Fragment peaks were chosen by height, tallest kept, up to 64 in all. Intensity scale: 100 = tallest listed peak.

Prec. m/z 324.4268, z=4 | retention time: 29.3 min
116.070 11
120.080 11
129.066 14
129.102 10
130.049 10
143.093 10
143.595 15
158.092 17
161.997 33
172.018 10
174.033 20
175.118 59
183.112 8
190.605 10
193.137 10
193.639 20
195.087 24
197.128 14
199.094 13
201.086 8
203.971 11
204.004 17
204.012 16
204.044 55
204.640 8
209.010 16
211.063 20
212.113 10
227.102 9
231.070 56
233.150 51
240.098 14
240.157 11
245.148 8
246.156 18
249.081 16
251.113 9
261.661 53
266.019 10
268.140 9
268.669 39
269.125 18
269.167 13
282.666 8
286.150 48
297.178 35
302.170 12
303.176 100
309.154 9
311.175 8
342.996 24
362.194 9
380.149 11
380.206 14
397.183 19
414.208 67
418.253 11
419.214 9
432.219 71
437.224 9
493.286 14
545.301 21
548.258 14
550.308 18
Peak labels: y1 +R = 175.12, y2 +Q = 303.18, y3 +E = 432.22, y4 +L = 545.30, b2 +HG = 195.09, b3 +K[+114.0429] = 437.22, b4 +L = 550.31, b5++ +A = 311.18, y1-NH3 = 158.09, y2-NH3 = 286.15, y3-H2O = 414.21, b3-H2O = 419.21, b5-H2O++ = 302.17
Candidate: HGK[+114.0429]LAELEQR 99%
Elemental formula: C54H91N19O18; Backbone bonds with an ion: 8 of 9; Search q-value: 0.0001; Protein: Vesicle-associated membrane protein 5 (Vamp5, Q9Z2P8); Protein's organism: Mus musculus; Measured neutral mass: 1293.678 Da

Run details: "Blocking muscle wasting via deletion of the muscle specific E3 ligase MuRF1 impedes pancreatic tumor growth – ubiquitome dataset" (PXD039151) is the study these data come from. Sample species: Mus musculus. Recorded for this sample: material: tibialis anterior muscle (pooled); extract: diGly (K-ε-GG) ubiquitin remnant peptide enrichment. Proteolytic enzyme: trypsin. Spectra were recorded on Orbitrap Fusion Lumos using HCD fragmentation.